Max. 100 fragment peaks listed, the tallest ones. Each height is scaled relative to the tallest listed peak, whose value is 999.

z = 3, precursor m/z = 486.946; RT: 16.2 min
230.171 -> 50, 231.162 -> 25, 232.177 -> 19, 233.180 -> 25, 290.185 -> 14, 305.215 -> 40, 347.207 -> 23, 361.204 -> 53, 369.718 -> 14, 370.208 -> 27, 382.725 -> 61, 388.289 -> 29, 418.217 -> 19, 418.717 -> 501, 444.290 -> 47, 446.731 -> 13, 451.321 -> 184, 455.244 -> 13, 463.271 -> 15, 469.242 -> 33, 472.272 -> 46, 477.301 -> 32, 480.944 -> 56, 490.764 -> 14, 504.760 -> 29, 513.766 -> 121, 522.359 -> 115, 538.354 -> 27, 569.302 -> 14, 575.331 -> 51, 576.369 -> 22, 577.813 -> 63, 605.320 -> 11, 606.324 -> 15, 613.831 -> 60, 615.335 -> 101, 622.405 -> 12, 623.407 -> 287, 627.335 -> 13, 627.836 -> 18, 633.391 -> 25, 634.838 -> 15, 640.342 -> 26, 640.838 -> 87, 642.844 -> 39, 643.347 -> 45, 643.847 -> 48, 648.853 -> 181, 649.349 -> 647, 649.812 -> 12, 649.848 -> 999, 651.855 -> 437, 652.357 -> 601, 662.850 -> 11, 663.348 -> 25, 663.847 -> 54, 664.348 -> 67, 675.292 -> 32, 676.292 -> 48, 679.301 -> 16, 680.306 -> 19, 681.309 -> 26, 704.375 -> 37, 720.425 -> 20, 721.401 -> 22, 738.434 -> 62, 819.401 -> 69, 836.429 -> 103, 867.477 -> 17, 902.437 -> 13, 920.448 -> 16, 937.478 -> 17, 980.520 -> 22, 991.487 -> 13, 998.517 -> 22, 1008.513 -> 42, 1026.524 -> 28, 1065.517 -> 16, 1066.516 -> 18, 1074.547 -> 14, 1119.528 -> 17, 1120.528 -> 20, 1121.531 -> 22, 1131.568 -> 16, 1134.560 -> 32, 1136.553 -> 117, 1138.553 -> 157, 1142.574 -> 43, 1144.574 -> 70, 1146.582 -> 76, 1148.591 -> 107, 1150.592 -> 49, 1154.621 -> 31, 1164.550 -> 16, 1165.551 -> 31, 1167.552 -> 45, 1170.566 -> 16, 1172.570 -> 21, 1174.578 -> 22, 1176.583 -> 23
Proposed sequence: [+304.2071]-RMEDTAK[+304.2071]
Probability: 0.99
Mods: a TMTpro tag on the N-terminus and a TMTpro tag on K7
Elemental formula: C49[13C]14H109N13[15N]4O19S
Calculated mass: 1457.8157 Da
Share of listed intensity explained: 26%
Protein's organism: Mus musculus
Measured neutral mass: 1457.816 Da
Residues the ladder does not order: none
Fragment assignments: y1 (451.321) | y2 (522.359) | y3 (623.407) | y4 (738.434) | y4²⁺ (369.718) | y5 (867.477) | y6 (998.517) | b1²⁺ (231.162) | b3 (721.401) | b3²⁺ (361.204) | b4 (836.429) | b4²⁺ (418.717) | b5 (937.478) | b5²⁺ (469.242) | b6 (1008.513) | b6²⁺ (504.760) | y4-H2O (720.425) | b2-NH3 (575.331) | b3-NH3 (704.375) | b4-NH3 (819.401) | b5-NH3 (920.448) | b6-NH3 (991.487) | a6 (980.520) | p-H2O³⁺ (480.944) | tag ion (305.215)

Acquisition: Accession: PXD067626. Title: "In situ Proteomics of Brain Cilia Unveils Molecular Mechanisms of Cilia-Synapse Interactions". Sample origin: Mus musculus. Conditions of this sample: extract: streptavidin-enriched biotinylated proteins; fraction: fraction 5. Proteins were subjected to digestion with trypsin. Peptide fragmentation: HCD.